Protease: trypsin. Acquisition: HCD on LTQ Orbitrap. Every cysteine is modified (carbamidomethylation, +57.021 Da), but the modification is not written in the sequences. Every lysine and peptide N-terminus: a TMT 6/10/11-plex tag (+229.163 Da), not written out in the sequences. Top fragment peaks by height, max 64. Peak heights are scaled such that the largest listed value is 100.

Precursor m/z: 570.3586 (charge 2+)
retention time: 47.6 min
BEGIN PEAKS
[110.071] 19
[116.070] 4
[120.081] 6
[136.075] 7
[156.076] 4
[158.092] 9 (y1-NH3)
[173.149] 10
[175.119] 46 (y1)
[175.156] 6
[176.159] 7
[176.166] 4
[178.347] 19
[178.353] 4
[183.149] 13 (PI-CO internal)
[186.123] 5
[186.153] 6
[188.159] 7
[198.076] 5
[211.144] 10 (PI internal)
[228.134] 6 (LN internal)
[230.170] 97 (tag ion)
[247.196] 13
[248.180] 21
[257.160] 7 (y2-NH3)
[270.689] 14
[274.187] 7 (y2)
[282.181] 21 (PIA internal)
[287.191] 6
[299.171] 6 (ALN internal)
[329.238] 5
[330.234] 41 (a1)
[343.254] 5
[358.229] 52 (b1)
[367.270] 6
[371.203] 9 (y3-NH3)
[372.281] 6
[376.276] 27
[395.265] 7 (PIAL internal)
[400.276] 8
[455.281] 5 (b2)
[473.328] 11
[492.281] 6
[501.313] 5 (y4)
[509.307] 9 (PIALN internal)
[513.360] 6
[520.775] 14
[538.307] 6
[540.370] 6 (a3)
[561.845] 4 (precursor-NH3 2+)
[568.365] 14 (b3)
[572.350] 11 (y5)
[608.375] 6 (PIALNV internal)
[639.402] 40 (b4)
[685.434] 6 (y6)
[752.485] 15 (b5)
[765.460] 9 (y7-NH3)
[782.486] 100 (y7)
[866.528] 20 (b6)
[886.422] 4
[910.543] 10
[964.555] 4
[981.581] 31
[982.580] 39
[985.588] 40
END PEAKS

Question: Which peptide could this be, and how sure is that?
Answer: QPIALNVR
Certainty: confident
Close rivals: none found

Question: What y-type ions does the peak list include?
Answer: y1, y2, y4, y5, y6 and y7.

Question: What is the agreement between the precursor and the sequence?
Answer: The calculated value is m/z 570.3585, and the resulting error is +0.1 ppm.